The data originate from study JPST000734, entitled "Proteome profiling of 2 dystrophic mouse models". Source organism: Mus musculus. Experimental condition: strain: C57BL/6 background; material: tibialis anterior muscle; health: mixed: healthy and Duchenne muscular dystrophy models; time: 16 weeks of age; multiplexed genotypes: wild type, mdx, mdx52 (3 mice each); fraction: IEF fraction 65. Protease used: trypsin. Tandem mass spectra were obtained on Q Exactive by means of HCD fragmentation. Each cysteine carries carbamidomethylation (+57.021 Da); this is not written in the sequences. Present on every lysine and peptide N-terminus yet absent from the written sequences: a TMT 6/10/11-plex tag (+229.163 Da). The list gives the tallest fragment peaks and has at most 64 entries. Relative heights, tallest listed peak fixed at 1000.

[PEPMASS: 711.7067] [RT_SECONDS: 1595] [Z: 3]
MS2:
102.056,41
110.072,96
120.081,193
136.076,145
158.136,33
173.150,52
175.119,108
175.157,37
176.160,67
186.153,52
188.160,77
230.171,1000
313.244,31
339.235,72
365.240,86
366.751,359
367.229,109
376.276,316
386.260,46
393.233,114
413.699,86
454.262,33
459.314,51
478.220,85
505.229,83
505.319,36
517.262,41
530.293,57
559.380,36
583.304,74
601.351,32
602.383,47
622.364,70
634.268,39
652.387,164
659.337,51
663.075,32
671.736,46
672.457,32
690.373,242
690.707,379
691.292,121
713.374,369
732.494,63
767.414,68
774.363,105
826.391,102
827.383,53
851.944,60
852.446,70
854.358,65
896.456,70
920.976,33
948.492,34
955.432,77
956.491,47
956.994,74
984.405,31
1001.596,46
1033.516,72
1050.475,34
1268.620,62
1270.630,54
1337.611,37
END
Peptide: HSEQDELM(+15.99)ADISKR (99%)
Monoisotopic mass: 2132.0938 Da | Precursor error: +2.1 ppm | Species: Mus musculus | Measured neutral mass: 2132.098 Da
Fragment annotation:
* 230.171 = cleaved tag
* 690.707 = parent-CH4SO+++ isotope
* 366.751 = y4++
* 690.373 = parent-CH4SO+++
* 367.229 = b1
* 175.119 = y1
* 826.391 = b5
* 110.072 = Imm-H
* 413.699 = b5++
* 478.220 = b6++
* 955.432 = b6
* 583.304 = b3
* 339.235 = a1
* 732.494 = y4
* 602.383 = y3-NH3
* 1001.596 = y7-CH4SO
* 102.056 = Imm-E
* 1337.611 = b10-CH4SO
* 454.262 = b2